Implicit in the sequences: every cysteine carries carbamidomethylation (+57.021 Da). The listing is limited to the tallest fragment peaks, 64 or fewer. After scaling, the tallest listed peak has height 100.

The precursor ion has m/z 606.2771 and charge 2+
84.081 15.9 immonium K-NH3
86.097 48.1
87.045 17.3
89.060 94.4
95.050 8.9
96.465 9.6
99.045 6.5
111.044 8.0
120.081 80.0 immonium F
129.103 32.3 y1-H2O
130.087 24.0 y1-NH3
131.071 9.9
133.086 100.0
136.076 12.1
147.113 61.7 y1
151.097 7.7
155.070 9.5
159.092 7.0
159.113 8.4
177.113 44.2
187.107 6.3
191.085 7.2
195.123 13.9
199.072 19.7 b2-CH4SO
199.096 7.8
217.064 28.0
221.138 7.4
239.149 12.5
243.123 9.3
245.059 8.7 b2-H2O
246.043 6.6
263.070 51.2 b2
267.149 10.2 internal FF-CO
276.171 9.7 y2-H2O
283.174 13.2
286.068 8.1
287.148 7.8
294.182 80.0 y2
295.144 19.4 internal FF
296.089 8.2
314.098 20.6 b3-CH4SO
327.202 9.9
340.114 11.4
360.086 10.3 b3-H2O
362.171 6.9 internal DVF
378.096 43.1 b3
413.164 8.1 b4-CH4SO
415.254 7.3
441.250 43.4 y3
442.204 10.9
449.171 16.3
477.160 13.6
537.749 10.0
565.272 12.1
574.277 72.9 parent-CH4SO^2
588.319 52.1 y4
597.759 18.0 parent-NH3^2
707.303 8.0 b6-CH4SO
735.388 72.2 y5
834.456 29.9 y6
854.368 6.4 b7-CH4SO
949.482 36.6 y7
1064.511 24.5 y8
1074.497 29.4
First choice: M[Oxidation]DDVFFFFK (confident, 99%)
PTMs: oxidation on M1
Chemical formula: C60H78N10O15S
Error: +2.3 ppm
Matched intensity: 57%
Bond coverage: 8 of 8
Source protein: Glucuronosyltransferase (WBGene00092792, A0A2A6BDX8)
Observed mass: 1210.540 Da

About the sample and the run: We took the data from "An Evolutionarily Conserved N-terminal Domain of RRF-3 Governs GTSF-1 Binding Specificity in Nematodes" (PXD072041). The study's record names Caenorhabditis briggsae and Pristionchus pacificus. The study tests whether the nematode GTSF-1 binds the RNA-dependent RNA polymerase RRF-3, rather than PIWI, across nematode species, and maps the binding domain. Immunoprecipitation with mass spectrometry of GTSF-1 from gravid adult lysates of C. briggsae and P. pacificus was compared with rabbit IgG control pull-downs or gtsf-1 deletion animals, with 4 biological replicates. Conditions of this sample: material: whole animals (gravid adults); genotype: wild type; treatment: IgG control (rabbit IgG); time: adult; extract: immunoprecipitation. Cleaved with trypsin. Acquired on Q Exactive Plus with HCD.